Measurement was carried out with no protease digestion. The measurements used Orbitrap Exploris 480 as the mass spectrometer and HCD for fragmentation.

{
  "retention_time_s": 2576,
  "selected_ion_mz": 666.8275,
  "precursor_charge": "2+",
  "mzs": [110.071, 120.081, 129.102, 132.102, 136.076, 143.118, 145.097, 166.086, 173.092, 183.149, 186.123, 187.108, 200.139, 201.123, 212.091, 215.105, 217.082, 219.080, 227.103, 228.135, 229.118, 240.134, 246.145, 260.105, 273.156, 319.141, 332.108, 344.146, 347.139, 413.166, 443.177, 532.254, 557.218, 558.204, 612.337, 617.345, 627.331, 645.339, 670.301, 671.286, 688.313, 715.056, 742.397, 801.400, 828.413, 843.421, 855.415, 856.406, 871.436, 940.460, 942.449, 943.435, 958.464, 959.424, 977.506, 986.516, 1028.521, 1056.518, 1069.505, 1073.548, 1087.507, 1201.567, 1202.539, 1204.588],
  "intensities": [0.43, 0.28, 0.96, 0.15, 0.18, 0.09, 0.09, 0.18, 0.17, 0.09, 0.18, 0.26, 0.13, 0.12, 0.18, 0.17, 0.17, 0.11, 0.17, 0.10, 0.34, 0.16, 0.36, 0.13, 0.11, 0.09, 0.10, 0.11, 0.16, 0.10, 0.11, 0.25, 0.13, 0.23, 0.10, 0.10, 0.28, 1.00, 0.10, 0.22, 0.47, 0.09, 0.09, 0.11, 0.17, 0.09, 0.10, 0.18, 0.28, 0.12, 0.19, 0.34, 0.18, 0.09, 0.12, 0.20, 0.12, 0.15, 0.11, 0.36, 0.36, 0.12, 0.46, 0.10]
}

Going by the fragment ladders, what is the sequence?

A precursor at m/z 666.8275 with charge 2+ means a neutral mass of 1331.640 Da.

Starting from water plus a proton (19.018), the y series reads from the C-terminus:
y1 132.102: +113.084 = L/I
y2 246.145: +114.043 = N
y 688.313: +442.168 = a gap, left open
y 801.400: +113.087 = L/I
y 986.516: +185.116 = a gap (could be G + K, in either order)
y 1073.548: +87.032 = S
y 1204.588: +131.040 = M
The last y ion falls 128.06 short of MH+, which corresponds to a gap (could be Q, or A + G, in either order)

Reading from the N-terminal end, the b series starts at a proton (1.007):
b 260.105: +259.098 = a gap (could be C + R, or M + Q, in either order)
b 347.139: +87.034 = S
b 532.254: +185.115 = a gap (could be G + K, in either order)
b 645.339: +113.085 = L/I
b 742.397: +97.058 = P
b 871.436: +129.039 = E
b 958.464: +87.028 = S
b 1087.507: +129.043 = E
(MH+ - H2O) less the final b ion: 227.13 = a gap (could be A + R, or L/I + N, or Q + V, in either order)

So far the sequence reads [128.06]MS[185.115]LPESENL, with masses in place of the unread parts. L is written for L/I.

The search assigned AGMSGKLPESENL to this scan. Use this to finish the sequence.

AG accounts for the 128.06 gap (calc. 128.059).
GK accounts for the 185.115 gap (calc. 185.116).
The peptide's calculated mass is 1331.639 Da.

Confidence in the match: 99%
Annotation: y1 (132.102), y2 (246.145), y6 (688.313), y7 (801.400), y9 (986.516), y10 (1073.548), y11 (1204.588), b3 (260.105), b4 (347.139), b6 (532.254), b7 (645.339), b8 (742.397), b9 (871.436), b10 (958.464), b11 (1087.507), y2-H2O (228.135), y2-NH3 (229.118), y6-H2O (670.301), y6-NH3 (671.286), y10-NH3 (1056.518), b7-H2O (627.331), b10-H2O (940.460), b11-H2O (1069.505), a4 (319.141), a7 (617.345), int(GK) (186.123), int(ES) (217.082), int(MS) (219.080), int(PE) (227.103), int(SGK) (273.156), int(PESE) (443.177), int(PESEN) (557.218)